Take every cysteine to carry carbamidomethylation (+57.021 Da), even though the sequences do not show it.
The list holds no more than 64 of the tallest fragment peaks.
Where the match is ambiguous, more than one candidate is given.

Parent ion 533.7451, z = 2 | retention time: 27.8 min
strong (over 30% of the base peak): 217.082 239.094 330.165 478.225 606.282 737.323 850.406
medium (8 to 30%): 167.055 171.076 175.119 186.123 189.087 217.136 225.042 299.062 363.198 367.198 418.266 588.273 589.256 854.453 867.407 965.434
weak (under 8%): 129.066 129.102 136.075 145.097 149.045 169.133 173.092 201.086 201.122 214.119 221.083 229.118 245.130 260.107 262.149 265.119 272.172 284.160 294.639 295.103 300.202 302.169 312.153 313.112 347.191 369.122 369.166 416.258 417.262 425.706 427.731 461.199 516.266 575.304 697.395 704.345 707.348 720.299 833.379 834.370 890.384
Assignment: TDLMQDTSR
P(correct): 99%
PTMs: none
Monoisotopic mass: 1065.4761 Da
Species: Homo sapiens
Precursor neutral mass: 1065.476 Da
Peak annotations:
| m/z | ion |
|---|---|
| 175.119 | y(1) |
| 189.087 | a(2) |
| 201.122 | DL-CO internal |
| 217.082 | b(2) |
| 217.136 | LM-CO internal |
| 229.118 | DL internal |
| 245.130 | LM internal |
| 260.107 | MQ internal |
| 262.149 | y(2) |
| 294.639 | y(5)-H2O(2+) |
| 302.169 | a(3) |
| 312.153 | b(3)-H2O |
| 330.165 | b(3) |
| 363.198 | y(3) |
| 369.166 | y(6)(2+) |
| 425.706 | y(7)(2+) |
| 478.225 | y(4) |
| 588.273 | y(5)-H2O |
| 606.282 | y(5) |
| 720.299 | y(6)-NH3 |
| 737.323 | y(6) |
| 833.379 | y(7)-NH3 |
| 850.406 | y(7) |
| 965.434 | y(8) |

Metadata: Taxonomy: Homo sapiens. MS/MS fragmentation: HCD.